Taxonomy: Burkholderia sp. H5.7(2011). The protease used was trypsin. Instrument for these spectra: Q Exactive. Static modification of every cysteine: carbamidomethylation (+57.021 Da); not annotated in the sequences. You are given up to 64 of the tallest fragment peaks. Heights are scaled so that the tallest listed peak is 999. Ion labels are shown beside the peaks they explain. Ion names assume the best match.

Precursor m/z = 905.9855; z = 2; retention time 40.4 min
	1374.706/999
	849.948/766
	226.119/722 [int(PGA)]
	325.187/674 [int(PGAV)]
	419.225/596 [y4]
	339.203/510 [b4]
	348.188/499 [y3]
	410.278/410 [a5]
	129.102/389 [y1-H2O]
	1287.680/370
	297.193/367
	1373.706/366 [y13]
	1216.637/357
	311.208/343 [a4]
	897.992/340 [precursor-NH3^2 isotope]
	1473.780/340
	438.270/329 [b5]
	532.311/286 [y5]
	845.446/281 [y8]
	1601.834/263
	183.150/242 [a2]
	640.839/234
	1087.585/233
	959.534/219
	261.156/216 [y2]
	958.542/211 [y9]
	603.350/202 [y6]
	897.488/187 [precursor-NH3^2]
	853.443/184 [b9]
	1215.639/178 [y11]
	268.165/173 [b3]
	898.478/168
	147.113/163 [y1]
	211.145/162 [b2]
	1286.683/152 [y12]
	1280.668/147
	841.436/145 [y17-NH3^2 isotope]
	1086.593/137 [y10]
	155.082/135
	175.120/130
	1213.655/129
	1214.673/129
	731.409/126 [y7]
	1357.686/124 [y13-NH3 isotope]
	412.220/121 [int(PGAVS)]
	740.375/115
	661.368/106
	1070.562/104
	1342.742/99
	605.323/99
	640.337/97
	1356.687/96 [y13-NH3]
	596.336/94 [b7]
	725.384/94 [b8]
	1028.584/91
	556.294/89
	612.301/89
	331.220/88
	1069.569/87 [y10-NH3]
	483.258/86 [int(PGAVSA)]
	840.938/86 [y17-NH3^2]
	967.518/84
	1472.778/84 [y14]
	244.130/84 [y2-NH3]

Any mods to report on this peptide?
No.

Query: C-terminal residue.
Lysine (K).

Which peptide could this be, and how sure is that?
LPGAVSAEQLNQALASNK
Probability: 0.99

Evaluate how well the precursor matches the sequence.
-1.1 ppm, based on a calculated m/z of 905.9865.

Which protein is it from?
Thiol:disulfide interchange protein (WI38_28285, A0A102IZR1, Burkholderia ubonensis), residues 225 to 242; it is shared, with other genes numbering 4.

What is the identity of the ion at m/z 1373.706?
The ion y13 gives the peak at m/z 1373.706; it corresponds to the last 13 residues (SAEQLNQALASNK), charge 1+.

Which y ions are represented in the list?
y1, y2, y3, y4, y5, y6, y7, y8, y9, y10, y11, y12, y13 and y14.